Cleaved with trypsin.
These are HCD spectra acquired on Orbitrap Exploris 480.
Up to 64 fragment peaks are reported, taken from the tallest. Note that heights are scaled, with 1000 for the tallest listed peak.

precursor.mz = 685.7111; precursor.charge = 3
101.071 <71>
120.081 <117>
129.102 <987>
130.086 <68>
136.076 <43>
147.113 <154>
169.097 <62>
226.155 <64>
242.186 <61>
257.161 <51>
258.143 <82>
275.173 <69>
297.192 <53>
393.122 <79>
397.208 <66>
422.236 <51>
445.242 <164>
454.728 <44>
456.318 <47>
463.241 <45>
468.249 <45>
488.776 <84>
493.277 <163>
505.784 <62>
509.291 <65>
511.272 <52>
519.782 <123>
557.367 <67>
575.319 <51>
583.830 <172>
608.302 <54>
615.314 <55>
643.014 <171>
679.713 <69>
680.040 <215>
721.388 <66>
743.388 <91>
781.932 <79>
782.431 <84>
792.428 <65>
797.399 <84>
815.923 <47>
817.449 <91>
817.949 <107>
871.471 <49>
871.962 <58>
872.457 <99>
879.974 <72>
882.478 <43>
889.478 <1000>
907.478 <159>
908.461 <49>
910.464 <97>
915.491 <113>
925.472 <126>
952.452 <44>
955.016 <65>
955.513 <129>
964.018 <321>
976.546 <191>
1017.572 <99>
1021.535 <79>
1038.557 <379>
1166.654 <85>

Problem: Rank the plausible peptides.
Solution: KPAKDQEQLKPALDAFQK (near certain, 99%)

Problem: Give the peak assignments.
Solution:
immonium Q 101.07
immonium F 120.08
y1-18 129.10
y1-17 130.09
y1 147.11
internal PA 169.10
b2 226.16
internal LK 242.19
y2-18 257.16
y2-17 258.14
y2 275.17
b3 297.19
internal PALD 397.21
y3 422.24
y8^2+ 445.24
b8-17^2+ 454.73
b8^2+ 463.24
internal PALDA 468.25
y4 493.28
y9^2+ 509.29
b9-17^2+ 511.27
b9^2+ 519.78
b10-17^2+ 575.32
b10^2+ 583.83
y5 608.30
internal PALDAF 615.31
y17^3+ 643.01
prec-18^3+ 679.71
prec-17^3+ 680.04
y6 721.39
b14^2+ 781.93
b14^2+ 13C 782.43
y7 792.43
y14^2+ 815.92
b15^2+ 817.45
b15^2+ 13C 817.95
y8-18 871.47
y8-17 872.46
y15^2+ 879.97
b16-17^2+ 882.48
y8 889.48
y16^2+ 915.49
b8 925.47
b17^2+ 955.02
y17-17^2+ 955.51
y17^2+ 964.02
y9 1017.57
b9-17 1021.54
b9 1038.56
b10 1166.65